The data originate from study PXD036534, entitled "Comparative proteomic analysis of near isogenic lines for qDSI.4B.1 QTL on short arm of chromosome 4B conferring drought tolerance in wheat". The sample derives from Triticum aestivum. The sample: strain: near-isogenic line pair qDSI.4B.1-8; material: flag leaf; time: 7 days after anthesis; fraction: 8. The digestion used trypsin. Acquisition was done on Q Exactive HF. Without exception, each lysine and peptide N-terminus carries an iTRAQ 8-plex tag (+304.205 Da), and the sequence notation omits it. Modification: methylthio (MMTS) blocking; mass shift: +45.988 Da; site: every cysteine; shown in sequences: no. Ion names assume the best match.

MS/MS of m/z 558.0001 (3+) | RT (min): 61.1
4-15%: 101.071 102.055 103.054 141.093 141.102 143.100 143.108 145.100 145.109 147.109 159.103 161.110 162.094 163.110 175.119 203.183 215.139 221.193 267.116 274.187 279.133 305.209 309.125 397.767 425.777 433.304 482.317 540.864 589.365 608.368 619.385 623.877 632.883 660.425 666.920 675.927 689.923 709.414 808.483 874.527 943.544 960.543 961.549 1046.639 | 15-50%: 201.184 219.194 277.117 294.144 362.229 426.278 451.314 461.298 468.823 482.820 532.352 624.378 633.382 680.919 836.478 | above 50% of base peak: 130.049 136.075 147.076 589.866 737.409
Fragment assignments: 147.076 = y1, 130.049 = y1-NH3, 589.866 = b6²⁺, 633.382 = b7²⁺, 482.820 = b4²⁺, 624.378 = b7-H2O²⁺, 426.278 = b3²⁺, 294.144 = y2, 532.352 = b5²⁺, 680.919 = b8-H2O²⁺, 277.117 = y2-NH3, 362.229 = b1, 689.923 = b8²⁺, 397.767 = b2²⁺, 101.071 = Q immonium, 305.209 = whole tag
Possible peptides: {"GKGIVDSLFQ": 0.99}
Molecular formula: C62[13C]14H126N18[15N]2O21
Theoretical neutral mass: 1670.9817 Da
Error: -1.9 ppm
Intensity explained: 50%
Cleavages seen: 9 of 9
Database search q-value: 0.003
Observed mass: 1670.978 Da
Termini: one end was not made by the enzyme
Order not shown by the fragments: none